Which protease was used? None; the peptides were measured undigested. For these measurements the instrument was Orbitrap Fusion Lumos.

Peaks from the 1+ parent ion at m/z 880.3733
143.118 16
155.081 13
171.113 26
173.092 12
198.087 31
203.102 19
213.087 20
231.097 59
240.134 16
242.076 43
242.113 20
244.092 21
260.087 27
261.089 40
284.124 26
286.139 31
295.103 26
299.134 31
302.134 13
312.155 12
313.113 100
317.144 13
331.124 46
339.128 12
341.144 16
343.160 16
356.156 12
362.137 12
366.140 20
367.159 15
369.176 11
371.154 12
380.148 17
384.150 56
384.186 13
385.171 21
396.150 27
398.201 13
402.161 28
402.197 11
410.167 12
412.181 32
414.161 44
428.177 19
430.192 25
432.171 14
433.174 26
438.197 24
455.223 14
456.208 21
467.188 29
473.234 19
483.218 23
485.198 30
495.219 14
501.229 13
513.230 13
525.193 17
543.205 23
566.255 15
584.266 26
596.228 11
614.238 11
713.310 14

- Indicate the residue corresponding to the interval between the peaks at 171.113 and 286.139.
  A residue mass of 115.027, that of aspartate (D), matches the observed gap of 115.026.

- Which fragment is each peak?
  261.089: y2-H2O, 412.181: b5-H2O, 286.139: b3, 171.113: b2, 433.174: y4-H2O, 584.266: b7-H2O, 430.192: b5, 483.218: b6-H2O, 473.234: a6, 380.148: y3, 143.118: a2, 343.160: b4, 713.310: b8-H2O, 501.229: b6, 362.137: y3-H2O, 402.197: a5

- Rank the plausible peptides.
  VADGSATEM (0.99)